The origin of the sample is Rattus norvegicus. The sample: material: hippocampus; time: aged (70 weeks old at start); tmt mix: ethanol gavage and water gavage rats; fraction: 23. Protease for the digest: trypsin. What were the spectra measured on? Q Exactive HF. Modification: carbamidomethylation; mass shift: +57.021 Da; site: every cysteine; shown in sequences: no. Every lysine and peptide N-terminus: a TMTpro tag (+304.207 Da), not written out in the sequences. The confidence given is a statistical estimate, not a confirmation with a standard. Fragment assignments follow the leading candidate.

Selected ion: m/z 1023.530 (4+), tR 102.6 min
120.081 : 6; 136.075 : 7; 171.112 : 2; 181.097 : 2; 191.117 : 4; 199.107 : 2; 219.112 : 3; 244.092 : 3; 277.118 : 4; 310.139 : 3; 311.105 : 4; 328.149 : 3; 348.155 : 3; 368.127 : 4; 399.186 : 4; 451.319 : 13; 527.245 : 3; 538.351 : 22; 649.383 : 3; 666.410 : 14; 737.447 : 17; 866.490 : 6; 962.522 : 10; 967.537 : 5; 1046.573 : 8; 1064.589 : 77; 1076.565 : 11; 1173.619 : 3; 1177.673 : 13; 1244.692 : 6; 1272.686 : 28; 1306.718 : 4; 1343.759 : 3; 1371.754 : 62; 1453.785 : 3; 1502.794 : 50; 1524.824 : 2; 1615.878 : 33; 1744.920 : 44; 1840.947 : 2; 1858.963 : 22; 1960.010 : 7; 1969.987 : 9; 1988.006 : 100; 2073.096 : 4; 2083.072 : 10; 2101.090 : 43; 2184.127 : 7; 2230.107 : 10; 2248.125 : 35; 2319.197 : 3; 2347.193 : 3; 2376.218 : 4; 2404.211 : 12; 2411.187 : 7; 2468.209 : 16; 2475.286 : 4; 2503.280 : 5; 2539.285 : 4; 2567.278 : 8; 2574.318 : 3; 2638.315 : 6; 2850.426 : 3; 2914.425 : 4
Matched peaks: 451.319 [y1 +K], 538.351 [y2 +S], 666.410 [y3 +Q], 737.447 [y4 +A], 866.490 [y5 +E], 967.537 [y6 +T], 1064.589 [y7 +P], 1177.673 [y8 +L], 1306.718 [y9 +E], 1453.785 [y10 +F], 1524.824 [y11 +A], 2347.193 [y18], 962.522 [b6], 1076.565 [b7 +N], 1173.619 [b8 +P], 1272.686 [b9 +V], 1371.754 [b10 +V], 1502.794 [b11 +M], 1615.878 [b12 +L], 1744.920 [b13 +E], 1858.963 [b14 +N], 1988.006 [b15 +E], 2101.090 [b16 +L], 2248.125 [b17 +M[Oxidation]], 2411.187 [b18 +Y], 2468.209 [b19 +G], 2567.278 [b20 +V], 2638.315 [b21 +A], 2914.425 [b23 +FE], 649.383 [y3-NH3], 1046.573 [y7-H2O], 1840.947 [b14-H2O], 1969.987 [b15-H2O], 2083.072 [b16-H2O], 2184.127 [b17-CH4SO], 2230.107 [b17-H2O], 2404.211 [b19-CH4SO], 2503.280 [b20-CH4SO], 2574.318 [b21-CH4SO], 2850.426 [b23-CH4SO], 1244.692 [a9], 1343.759 [a10], 1960.010 [a15], 2073.096 [a16], 2539.285 [a20], 171.112 [internal-VA], 181.097 [internal-PT-H2O], 191.117 [internal-AF-CO], 199.107 [internal-PT], 219.112 [internal-AF], 244.092 [internal-EN], 277.118 [internal-FE], 310.139 [internal-PTE-H2O], 311.105 [internal-M[Oxidation]Y], 328.149 [internal-PTE], 348.155 [internal-AFE], 368.127 [internal-M[Oxidation]YG], 399.186 [internal-PTEA], 527.245 [internal-PTEAQ], 120.081 [imm. F], 136.075 [imm. Y]
First choice: SAIRDDNPVVMLENELM[Oxidation]YGVAFELPTEAQSK - near certain, 99%
Molecular formula: C167[13C]14H290N40[15N]4O58S2
Monoisotopic mass: 4090.0888 Da
Matched intensity: 99%
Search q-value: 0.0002
Protein: Pyruvate dehydrogenase E1 component subunit beta, mitochondrial (Pdhb, P49432)
Location: 189-219
Species: Rattus norvegicus
Stretches of unproven order: S1-D6